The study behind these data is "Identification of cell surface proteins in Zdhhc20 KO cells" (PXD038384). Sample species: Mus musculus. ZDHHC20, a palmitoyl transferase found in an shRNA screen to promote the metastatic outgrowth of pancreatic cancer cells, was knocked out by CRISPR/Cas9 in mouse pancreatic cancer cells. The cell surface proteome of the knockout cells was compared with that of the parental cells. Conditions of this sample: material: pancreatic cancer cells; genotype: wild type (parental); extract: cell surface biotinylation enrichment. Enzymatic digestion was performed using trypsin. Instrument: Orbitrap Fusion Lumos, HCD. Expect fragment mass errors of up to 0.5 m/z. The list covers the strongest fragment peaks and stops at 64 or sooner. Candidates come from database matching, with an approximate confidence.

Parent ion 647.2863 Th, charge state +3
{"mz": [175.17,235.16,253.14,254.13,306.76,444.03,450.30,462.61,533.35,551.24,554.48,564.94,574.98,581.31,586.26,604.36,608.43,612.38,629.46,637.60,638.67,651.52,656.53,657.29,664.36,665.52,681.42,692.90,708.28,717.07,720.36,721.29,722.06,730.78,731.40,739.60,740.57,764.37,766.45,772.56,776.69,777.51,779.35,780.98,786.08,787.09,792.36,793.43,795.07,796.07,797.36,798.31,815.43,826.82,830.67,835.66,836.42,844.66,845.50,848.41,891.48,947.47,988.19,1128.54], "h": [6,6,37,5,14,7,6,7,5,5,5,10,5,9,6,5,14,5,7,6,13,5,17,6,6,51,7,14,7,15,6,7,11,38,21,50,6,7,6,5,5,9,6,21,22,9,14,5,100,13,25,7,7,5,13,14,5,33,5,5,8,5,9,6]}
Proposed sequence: GPGTHMSEPPHSNMQVYA
Estimated probability: 99%
PTMs: none; Formula: C82H122N24O27S2; Monoisotopic mass: 1938.8353 Da; Error: +0.9 ppm; Intensity explained: 51%; Backbone bonds with an ion: 9 of 17; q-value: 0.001; From protein: Neurogenic locus notch homolog protein 2 (Notch2, O35516); Residues: 2456-2473; Species: Mus musculus; Neutral mass: 1938.837 Da
Assigned peaks: 235.16 y2-H2O, 253.14 y2, 450.30 b5, 564.94 b11++, 581.31 b6, 608.43 b12++, 656.53 b13-H2O++, 665.52 b13++, 708.28 y6-NH3, 722.06 b14-H2O++, 730.78 b14++, 779.35 b8-H2O, 786.08 b15-H2O++, 795.07 b15++, 797.36 b8, 798.31 b8 isotope, 835.66 b16-H2O++, 844.66 b16++, 1128.54 b11